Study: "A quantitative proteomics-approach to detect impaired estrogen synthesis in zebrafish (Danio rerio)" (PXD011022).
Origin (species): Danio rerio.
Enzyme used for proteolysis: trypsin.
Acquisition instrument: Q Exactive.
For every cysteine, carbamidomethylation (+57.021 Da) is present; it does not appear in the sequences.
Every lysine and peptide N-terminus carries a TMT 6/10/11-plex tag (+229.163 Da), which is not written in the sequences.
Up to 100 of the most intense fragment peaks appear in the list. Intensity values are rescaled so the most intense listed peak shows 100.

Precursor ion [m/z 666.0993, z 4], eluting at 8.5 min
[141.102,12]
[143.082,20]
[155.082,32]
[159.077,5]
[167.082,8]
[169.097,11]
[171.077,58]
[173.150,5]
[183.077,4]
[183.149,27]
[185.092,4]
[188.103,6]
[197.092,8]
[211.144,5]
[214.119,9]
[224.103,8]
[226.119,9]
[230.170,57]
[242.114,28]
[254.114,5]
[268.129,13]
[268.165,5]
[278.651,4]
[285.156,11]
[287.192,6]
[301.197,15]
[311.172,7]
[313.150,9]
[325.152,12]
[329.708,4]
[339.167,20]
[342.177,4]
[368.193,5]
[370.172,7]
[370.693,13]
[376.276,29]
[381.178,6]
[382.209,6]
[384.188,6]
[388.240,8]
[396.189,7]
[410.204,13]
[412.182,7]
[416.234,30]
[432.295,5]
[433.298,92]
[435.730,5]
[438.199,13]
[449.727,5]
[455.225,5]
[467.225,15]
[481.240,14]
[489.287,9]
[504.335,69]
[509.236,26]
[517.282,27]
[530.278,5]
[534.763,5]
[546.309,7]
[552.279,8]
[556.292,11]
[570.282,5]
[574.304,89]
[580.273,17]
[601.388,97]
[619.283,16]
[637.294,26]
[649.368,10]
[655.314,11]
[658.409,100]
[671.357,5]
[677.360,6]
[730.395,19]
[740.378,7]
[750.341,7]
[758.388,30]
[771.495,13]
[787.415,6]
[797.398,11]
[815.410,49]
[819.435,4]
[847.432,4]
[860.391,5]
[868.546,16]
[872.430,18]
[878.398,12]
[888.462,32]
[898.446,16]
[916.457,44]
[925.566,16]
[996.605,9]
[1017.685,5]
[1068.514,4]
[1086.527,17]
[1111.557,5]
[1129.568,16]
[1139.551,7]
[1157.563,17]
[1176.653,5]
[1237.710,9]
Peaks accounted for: 658.41 y5; 601.39 y4; 433.30 y2; 574.30 b4; 504.34 y3; 171.08 internal-P[Oxidation]G; 230.17 cleaved tag; 815.41 b7; 916.46 b8; 888.46 a8; 155.08 internal-GP; 416.23 b2; 758.39 b6; 376.28 y1; 242.11 internal-GPS; 517.28 b3; 183.15 internal-PI-CO; 509.24 internal-P[Oxidation]GAP[Oxidation]GP; 339.17 internal-AP[Oxidation]GP; 143.08 internal-AA; 730.40 a6; 1086.53 b10; 1157.56 b11; 925.57 y8; 898.45 b8-H2O; 1129.57 a11; 868.55 y7; 467.23 internal-PP[Oxidation]GAAG; 301.20 y4++; 268.13 internal-P[Oxidation]GP; 410.20 internal-PP[Oxidation]GAA; 771.50 y6; 438.20 internal-P[Oxidation]GPP[Oxidation]G; 325.15 internal-GPP[Oxidation]G; 141.10 internal-PA-CO; 797.40 b7-H2O; 169.10 internal-PA; 556.29 b4-H2O; 226.12 internal-AGP; 489.29 a3; 1237.71 y12; 996.61 y9; 313.15 internal-P[Oxidation]GAA; 388.24 a2; 167.08 internal-PS-H2O; 224.10 internal-GPS-H2O; 412.18 internal-P[Oxidation]GAP[Oxidation]G; 1139.55 b11-H2O; 546.31 a4; 370.17 internal-P[Oxidation]GAAG; 740.38 b6-H2O; 381.18 internal-P[Oxidation]GPP[Oxidation]; 287.19 b1; 787.42 a7; 268.17 internal-GPI; 211.14 internal-PI; 159.08 internal-TG; 671.36 b5; 1068.51 b10-H2O; 185.09 internal-PS; 329.71 y5++
Proposed sequence: GETGPSGTP[Oxidation]GAP[Oxidation]GPP[Oxidation]GAAGPIGPAGK [65%]